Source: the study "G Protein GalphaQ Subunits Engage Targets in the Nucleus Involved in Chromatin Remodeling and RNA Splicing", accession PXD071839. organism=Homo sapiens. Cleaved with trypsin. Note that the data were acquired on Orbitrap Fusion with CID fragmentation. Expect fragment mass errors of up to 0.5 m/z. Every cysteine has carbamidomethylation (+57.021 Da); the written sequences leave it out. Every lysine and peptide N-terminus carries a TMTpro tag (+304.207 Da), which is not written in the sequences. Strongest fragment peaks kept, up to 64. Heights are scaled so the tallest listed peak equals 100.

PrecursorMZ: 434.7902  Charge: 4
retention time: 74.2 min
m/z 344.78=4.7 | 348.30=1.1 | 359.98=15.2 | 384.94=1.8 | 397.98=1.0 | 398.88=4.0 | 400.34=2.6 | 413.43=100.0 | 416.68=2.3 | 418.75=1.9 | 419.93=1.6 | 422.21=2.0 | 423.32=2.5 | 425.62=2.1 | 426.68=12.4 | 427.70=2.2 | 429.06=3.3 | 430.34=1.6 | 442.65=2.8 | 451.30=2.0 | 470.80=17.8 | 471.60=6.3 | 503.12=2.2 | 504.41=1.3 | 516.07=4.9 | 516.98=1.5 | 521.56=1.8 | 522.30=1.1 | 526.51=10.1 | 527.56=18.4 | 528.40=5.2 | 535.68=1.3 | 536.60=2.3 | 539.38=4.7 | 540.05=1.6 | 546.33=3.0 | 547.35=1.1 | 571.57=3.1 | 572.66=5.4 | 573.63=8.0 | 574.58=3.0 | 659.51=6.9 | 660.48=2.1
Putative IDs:
#1 ALGLHGKK [very high, 98%]
Mods: only the fixed ones
Molecular formula: C61[13C]21H141N15[15N]6O18
Calculated monoisotopic mass: 1735.1290 Da
Precursor error: +1.5 ppm
Explained intensity: 18%
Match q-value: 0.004
From protein: ATP-binding cassette sub-family D member 3 (ABCD3, P28288)
Protein positions: 32-39
Taxon: Homo sapiens
Order taken from the database: A1-G3, G6-K8
Interpreted peaks:
y3++	470.80
y4+++	359.98
b4	659.51
y4++	539.38
b3	546.33
b4 isotope	660.48
b3 isotope	547.35